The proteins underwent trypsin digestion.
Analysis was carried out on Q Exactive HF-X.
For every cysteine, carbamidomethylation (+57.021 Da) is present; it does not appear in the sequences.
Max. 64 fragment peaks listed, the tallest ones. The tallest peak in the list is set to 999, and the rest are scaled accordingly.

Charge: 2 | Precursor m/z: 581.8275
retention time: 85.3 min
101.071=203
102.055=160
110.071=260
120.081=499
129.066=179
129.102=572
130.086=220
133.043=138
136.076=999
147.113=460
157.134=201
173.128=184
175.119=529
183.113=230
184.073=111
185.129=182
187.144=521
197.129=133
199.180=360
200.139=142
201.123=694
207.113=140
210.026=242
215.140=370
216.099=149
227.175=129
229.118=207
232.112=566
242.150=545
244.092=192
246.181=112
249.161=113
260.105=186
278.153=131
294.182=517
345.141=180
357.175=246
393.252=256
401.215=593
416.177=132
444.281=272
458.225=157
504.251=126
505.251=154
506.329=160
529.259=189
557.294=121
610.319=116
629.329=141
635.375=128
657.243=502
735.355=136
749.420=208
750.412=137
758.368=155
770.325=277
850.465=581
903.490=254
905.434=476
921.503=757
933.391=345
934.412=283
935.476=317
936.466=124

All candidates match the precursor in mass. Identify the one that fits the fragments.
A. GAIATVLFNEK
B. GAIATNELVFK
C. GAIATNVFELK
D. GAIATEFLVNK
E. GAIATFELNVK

GAIATNELVFK, listed as B. Matched ions (b and y): 6 for A, 10 for B, 7 for C, 6 for D and 7 for E.

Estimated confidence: near certain
Interpreted peaks: 101.071 is a2, 102.055 is imm E, 120.081 is imm F, 129.066 is b2, 129.102 is y1-H2O, 130.086 is y1-NH3, 147.113 is y1, 242.150 is b3, 294.182 is y2, 345.141 is int TNE, 357.175 is int NEL, 393.252 is y3, 416.177 is int ATNE, 458.225 is int TNEL, 506.329 is y4, 635.375 is y5, 749.420 is y6, 850.465 is y7, 903.490 is y8-H2O, 921.503 is y8